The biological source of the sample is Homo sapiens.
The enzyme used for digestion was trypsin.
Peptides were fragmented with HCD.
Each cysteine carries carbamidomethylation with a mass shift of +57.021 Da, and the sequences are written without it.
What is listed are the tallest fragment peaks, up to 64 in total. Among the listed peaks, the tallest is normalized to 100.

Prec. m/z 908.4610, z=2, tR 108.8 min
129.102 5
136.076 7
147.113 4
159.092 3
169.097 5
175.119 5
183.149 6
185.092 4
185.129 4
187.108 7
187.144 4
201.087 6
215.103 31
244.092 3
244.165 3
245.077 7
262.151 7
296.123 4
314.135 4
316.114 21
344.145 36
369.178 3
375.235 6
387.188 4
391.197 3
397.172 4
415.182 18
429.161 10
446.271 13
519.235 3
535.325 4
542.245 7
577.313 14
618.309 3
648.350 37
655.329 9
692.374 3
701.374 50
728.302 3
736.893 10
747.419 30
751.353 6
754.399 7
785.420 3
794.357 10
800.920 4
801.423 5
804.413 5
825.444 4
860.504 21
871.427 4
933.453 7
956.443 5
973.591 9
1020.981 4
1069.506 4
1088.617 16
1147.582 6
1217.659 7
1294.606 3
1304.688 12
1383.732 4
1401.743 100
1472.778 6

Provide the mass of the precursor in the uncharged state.
It is 1814.907 Da, since (m/z − 1.00728) × 2 gives that value.

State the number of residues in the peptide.
Number of residues: 17.

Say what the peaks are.
175.119 y1+ +R
262.151 y2+ +S
375.235 y3+ +L
446.271 y4+ +A
577.313 y5+ +M
648.350 y6+ +A
747.419 y7+ +V
860.504 y8+ +L
973.591 y9+ +L
1088.617 y10+ +D
1217.659 y11+ +E
1304.688 y12+ +S
1401.743 y13+ +P
701.374 y13++
1472.778 y14+ +A
736.893 y14++
215.103 b2+ +VD
344.145 b3+ +E
415.182 b4+ +A
1069.506 b10+
1383.732 y13-H2O+
692.374 y13-H2O++
397.172 b4-H2O+
187.108 a2+
387.188 a4+
169.097 internal AP
185.092 internal PS
185.129 internal AL
201.087 internal EA
245.077 internal DE
296.123 internal PSE-H2O
314.135 internal PSE
316.114 internal DEA
429.161 internal PSED
542.245 internal PSEDL
655.329 internal PSEDLL

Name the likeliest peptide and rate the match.
VDEAPSEDLLVAMALSR
Certainty: confident, 99%

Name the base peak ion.
Ion y13+ is the peak at m/z 1401.743: the last 13 residues (PSEDLLVAMALSR), charge 1+.

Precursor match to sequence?
Compared with the calculated m/z (908.4615), the error amounts to -0.5 ppm.